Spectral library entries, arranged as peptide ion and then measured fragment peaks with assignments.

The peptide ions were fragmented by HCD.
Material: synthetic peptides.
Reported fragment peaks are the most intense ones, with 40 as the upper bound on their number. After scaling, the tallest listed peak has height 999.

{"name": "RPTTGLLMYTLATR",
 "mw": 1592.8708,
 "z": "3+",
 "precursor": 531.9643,
 "mz": [950.55, 949.50, 870.49, 855.44, 837.47, 820.44, 819.46, 755.47, 739.45, 724.40, 711.45, 706.39, 674.41, 662.35, 626.36, 575.34, 561.34, 526.30, 513.28, 463.26, 460.29, 446.74, 445.25, 419.25, 375.22, 347.20, 276.16, 244.17, 243.13, 235.14, 227.18, 215.14, 199.18, 175.12, 171.11, 147.11, 143.12, 136.08, 129.10, 120.08],
 "RelativeIntensity": [224, 53, 132, 91, 999, 80, 103, 49, 237, 219, 69, 90, 240, 76, 209, 235, 204, 109, 59, 50, 102, 53, 49, 53, 62, 90, 57, 151, 89, 59, 287, 117, 582, 60, 61, 66, 77, 241, 194, 129],
 "ann": ["", "", "b8", "y7", "", "", "", "", "b7", "y6", "a7", "y6-H2O", "", "y12-NH3++", "b6", "", "y5", "", "b5", "", "y4", "", "", "", "", "y3", "", "", "", "", "", "", "", "y1", "", "", "", "immonium Y", "", ""]}
Estimated confidence: 99%

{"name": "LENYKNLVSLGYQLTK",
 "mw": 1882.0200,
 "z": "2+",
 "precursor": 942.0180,
 "mz": [1363.79, 1235.70, 1121.65, 1008.57, 974.53, 909.50, 875.47, 822.47, 762.38, 745.36, 744.37, 709.39, 652.37, 648.34, 549.27, 520.24, 492.24, 489.30, 472.28, 471.29, 462.23, 389.18, 361.24, 357.18, 349.15, 342.13, 327.20, 292.17, 292.13, 278.11, 250.12, 248.16, 244.09, 243.13, 230.15, 215.14, 147.11, 136.08, 130.09, 129.10],
 "RelativeIntensity": [201, 534, 312, 507, 163, 906, 283, 286, 282, 219, 156, 608, 194, 154, 125, 242, 293, 295, 224, 133, 157, 145, 465, 999, 291, 158, 130, 230, 200, 169, 492, 628, 182, 807, 138, 413, 303, 474, 136, 859],
 "ann": ["y12", "y11", "y10", "y9", "b8", "y8", "b7", "y7", "b6", "b6-NH3", "b6-H2O", "y6", "y5", "b5", "", "b4", "a4", "y4", "y4-NH3", "y4-H2O", "int(LGYQ)", "", "y3", "b3", "int(GYQ)", "", "int(NLV)", "int(YK)", "int(YQ)", "int(NY)", "int(NY-CO)", "y2", "int(EN)", "b2", "y2-H2O", "a2", "y1", "immonium Y", "y1-NH3", "y1-H2O"]}
Estimated confidence: 99%

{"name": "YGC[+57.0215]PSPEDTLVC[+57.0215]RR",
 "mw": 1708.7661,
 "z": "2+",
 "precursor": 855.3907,
 "mz": [1553.67, 1313.62, 1312.64, 1215.57, 1173.55, 1128.55, 1085.53, 1031.49, 989.47, 902.45, 846.88, 804.45, 787.42, 773.86, 745.35, 713.44, 686.37, 665.33, 656.82, 648.35, 630.34, 573.29, 564.78, 526.22, 474.22, 460.24, 402.73, 383.22, 381.12, 353.13, 345.12, 342.13, 238.12, 221.09, 185.09, 175.12, 157.10, 136.08, 133.04, 112.09],
 "RelativeIntensity": [118, 150, 355, 154, 142, 498, 134, 113, 127, 237, 169, 278, 286, 158, 112, 163, 112, 467, 139, 135, 113, 561, 204, 188, 167, 119, 618, 132, 637, 213, 177, 322, 191, 169, 147, 534, 125, 338, 999, 121],
 "ann": ["", "", "y11-NH3", "", "", "y9-NH3", "", "y8-NH3", "", "y7-NH3", "parent-NH3++", "y6", "y6-NH3", "y13++", "y12++", "", "y5-NH3", "y11++", "y11-NH3++", "", "", "y9++", "y9-NH3++", "int(PSPED)", "y3-NH3", "y7++", "", "", "b3", "a3", "int(C[+57.0215]PS)", "int(PED)", "", "b2", "int(PS)", "y1", "int(PS-CO)", "immonium Y", "immonium C(cam)", "immonium R-NH3"]}
Estimated confidence: 99%

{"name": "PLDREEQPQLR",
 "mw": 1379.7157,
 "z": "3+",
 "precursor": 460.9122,
 "mz": [868.42, 808.42, 771.36, 757.39, 740.36, 721.39, 658.28, 642.34, 641.37, 640.82, 633.83, 633.33, 585.80, 577.28, 576.79, 547.27, 528.28, 513.31, 496.29, 491.75, 455.24, 454.91, 454.56, 449.23, 434.71, 425.71, 420.71, 416.26, 379.20, 370.68, 356.68, 326.17, 312.19, 306.16, 288.20, 257.16, 226.12, 211.14, 183.15, 175.12],
 "RelativeIntensity": [86, 17, 29, 15, 91, 14, 40, 999, 42, 24, 132, 26, 807, 94, 15, 18, 82, 626, 17, 13, 482, 94, 12, 15, 392, 35, 169, 45, 87, 82, 20, 12, 17, 16, 30, 215, 13, 65, 200, 35],
 "ann": ["b7", "", "", "", "b6", "", "", "y10++", "y5", "", "y10-NH3++", "y10-H2O++", "y9++", "y9-NH3++", "y9-H2O++", "b9++", "y8++", "y4", "y4-NH3", "", "parent-NH3+++", "parent-H2O+++", "", "", "b7++", "b7-H2O++", "", "y3", "", "b6++", "", "b3", "", "b5++", "y2", "y4++", "int(QP)", "b2", "a2", "y1"]}
Estimated confidence: 99%

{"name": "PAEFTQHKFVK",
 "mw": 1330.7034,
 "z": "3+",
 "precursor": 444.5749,
 "mz": [674.31, 658.40, 617.83, 609.82, 609.33, 608.83, 602.31, 593.31, 582.32, 579.31, 573.31, 558.82, 546.26, 543.77, 528.25, 521.34, 517.79, 470.24, 438.57, 438.26, 435.26, 432.90, 432.57, 429.90, 425.91, 406.19, 393.25, 386.54, 352.20, 329.71, 320.70, 298.14, 246.18, 195.32, 169.10, 147.11, 141.10, 130.09, 129.10, 110.07],
 "RelativeIntensity": [18, 63, 639, 24, 68, 67, 126, 193, 423, 52, 145, 32, 19, 102, 24, 68, 137, 66, 999, 19, 27, 54, 38, 35, 19, 45, 52, 31, 17, 66, 18, 60, 26, 18, 173, 131, 162, 68, 173, 31],
 "ann": ["b6", "y5", "y10++", "", "y10-H2O++ M+1", "y10-H2O++", "", "b10++", "y9++", "", "y9-H2O++", "", "b5", "b9++", "b5-H2O", "y4", "y8++", "b8++", "parent-H2O+++", "", "y7-H2O++", "", "", "", "", "b7++", "y3", "", "", "y5++", "", "b3", "y2", "", "b2", "y1", "a2", "y1-NH3", "y1-H2O", "immonium H"]}
Estimated confidence: 99%